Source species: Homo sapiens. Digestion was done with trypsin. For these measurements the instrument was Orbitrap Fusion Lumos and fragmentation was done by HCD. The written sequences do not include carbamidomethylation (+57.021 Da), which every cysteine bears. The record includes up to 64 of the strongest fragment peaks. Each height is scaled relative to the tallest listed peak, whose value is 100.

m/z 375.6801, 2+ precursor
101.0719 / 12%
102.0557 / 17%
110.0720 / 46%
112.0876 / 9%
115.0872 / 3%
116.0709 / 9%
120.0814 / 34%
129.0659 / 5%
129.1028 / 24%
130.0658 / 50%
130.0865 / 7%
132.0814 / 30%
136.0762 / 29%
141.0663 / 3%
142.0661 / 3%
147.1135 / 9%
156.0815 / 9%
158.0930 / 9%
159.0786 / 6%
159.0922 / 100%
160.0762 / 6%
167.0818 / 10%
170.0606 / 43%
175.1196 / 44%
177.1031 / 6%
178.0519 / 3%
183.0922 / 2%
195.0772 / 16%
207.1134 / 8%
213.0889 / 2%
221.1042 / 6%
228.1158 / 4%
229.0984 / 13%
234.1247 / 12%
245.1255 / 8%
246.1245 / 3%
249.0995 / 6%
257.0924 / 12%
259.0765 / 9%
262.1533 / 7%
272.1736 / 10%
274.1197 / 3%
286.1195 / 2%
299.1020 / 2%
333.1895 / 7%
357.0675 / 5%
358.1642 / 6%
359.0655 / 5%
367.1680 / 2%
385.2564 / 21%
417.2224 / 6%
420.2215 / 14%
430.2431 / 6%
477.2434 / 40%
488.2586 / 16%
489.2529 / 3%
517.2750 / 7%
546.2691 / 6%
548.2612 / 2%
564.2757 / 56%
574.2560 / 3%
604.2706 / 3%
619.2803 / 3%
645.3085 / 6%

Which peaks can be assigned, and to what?
112.0876: immonium R-NH3, 158.0930: y1-NH3, 159.0922: immonium W, 175.1196: y1, 245.1255: y2-NH3, 246.1245: a2, 262.1533: y2, 274.1197: b2, 333.1895: y3, 367.1680: prec-NH3++, 420.2215: y4, 477.2434: y5, 546.2691: y6-H2O, 564.2757: y6

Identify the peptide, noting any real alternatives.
{"WSGSASR": "99%"}

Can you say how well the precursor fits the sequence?
The m/z should be 375.6801 in theory, so the error is 0.0 ppm.

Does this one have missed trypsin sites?
None.